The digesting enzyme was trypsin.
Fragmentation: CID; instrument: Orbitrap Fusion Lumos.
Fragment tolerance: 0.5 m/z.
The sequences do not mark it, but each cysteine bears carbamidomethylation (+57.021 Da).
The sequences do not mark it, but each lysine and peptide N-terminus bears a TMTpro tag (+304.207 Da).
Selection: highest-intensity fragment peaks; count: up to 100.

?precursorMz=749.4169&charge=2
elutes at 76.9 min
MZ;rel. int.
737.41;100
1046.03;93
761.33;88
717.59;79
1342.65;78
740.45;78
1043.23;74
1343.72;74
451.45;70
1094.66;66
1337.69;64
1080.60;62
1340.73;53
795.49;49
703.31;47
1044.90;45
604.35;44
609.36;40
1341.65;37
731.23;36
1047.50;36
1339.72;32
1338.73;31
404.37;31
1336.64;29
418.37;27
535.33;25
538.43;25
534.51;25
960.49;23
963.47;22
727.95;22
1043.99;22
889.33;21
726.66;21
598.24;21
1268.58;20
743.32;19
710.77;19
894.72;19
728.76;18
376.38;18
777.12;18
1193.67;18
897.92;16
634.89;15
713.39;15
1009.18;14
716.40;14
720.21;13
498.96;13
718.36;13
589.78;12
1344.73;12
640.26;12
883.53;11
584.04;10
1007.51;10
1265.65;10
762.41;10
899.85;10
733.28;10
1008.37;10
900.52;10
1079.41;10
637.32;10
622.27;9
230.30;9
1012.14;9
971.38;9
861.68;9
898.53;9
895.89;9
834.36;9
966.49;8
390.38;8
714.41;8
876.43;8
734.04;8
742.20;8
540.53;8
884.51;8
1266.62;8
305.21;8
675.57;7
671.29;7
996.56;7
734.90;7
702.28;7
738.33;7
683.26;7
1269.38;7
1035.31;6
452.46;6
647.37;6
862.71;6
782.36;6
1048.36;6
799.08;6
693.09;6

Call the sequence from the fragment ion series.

At charge 2+, a precursor m/z of 749.4169 gives a neutral mass of 1496.819 Da.

y ladder from the C-terminus, baseline water + proton = 19.018:
y1 451.45: +432.43 = K(+304.21)
y2 598.24: +146.79 = F
y3 761.33: +163.09 = Y
y4 876.43: +115.10 = D
y5 963.47: +87.04 = S
y6 1094.66: +131.19 = M
Between the last y ion and the whole peptide (MH+): 403.17 = V with the terminal +304.21

b ions: N-terminus first, starting mass one proton (1.007):
b1 404.37: +403.36 = V with the terminal +304.21
b2 535.33: +130.96 = M
b3 622.27: +86.94 = S
b4 737.41: +115.14 = D
b5 900.52: +163.11 = Y
b6 1047.50: +146.98 = F
The last b ion falls 432.32 short of MH+ minus water, which corresponds to K(+304.21)

The peptide comes out as VMSDYFK, calculated mass 1496.819 Da.

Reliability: 0.99
Peak assignments: 376.38 is a1 | 404.37 is b1 | 451.45 is y1 | 452.46 is y1 iso1 | 535.33 is b2 | 598.24 is y2 | 604.35 is b3-H2O | 622.27 is b3 | 737.41 is b4 | 738.33 is b4 iso1 | 740.45 is parent-H2O^2 | 761.33 is y3 | 762.41 is y3 iso1 | 876.43 is y4 | 900.52 is b5 | 963.47 is y5 | 1047.50 is b6 | 1048.36 is b6 iso1 | 1094.66 is y6